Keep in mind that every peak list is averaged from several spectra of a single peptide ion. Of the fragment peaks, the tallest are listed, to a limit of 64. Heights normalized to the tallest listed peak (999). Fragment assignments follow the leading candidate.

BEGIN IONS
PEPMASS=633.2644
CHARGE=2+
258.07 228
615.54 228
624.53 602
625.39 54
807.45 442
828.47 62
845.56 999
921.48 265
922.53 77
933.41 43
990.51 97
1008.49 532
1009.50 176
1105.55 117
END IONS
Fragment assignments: 807.45 is y7+ | 921.48 is y8+ +N | 1008.49 is y9+ +S | 1105.55 is y10+ +P | 258.07 is b2+ +C[+57.0215]P | 933.41 is b9+ | 990.51 is y9-H2O+ | 828.47 is b8-H2O+ | 624.53 is parent-H2O++ | 922.53 is y8+ iso1 | 1009.50 is y9+ iso1
Peptide call: C[+57.0215]PSNN[+0.9840]GQSSWK (confidence 0.80); or C[+57.0215]PSNNGQ[+0.9840]SSWK (confidence 0.15)
Too few site-determining ions to place the modification firmly.

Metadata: The analysed material came from Zea mays. Fragmentation type: HCD. Fragment tolerance: 0.5 m/z.